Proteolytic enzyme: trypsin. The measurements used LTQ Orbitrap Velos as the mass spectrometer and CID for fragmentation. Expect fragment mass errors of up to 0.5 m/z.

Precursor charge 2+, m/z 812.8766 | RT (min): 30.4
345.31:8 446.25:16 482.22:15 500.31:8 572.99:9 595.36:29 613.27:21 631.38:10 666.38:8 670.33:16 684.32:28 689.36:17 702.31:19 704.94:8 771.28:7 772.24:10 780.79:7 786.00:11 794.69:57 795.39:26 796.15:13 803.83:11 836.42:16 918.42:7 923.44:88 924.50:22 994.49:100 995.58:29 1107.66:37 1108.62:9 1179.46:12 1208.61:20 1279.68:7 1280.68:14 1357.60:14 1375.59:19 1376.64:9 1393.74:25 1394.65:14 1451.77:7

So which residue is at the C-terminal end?
The residue is arginine (R).

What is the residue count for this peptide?
15 amino acid residues.

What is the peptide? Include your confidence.
1. ESEATLASM[Oxidation]NETIGR 99%

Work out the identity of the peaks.
345.31 is y3; 446.25 is y4; 689.36 is y6; 836.42 is y7; 923.44 is y8; 994.49 is y9; 1107.66 is y10; 1208.61 is y11; 1279.68 is y12; 704.94 is y13^2+; 631.38 is b6; 702.31 is b7; 1179.46 is b11; 1280.68 is b12; 1393.74 is b13; 500.31 is b5-H2O; 613.27 is b6-H2O; 684.32 is b7-H2O; 771.28 is b8-H2O; 918.42 is b9-H2O; 1375.59 is b13-H2O; 803.83 is p-H2O^2+; 924.50 is y8 iso1; 995.58 is y9 iso1; 1108.62 is y10 iso1; 1394.65 is b13 iso1

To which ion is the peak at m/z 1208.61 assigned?
It is y11 at m/z 1208.61: the last 11 residues (TLASMNETIGR), charge 1+.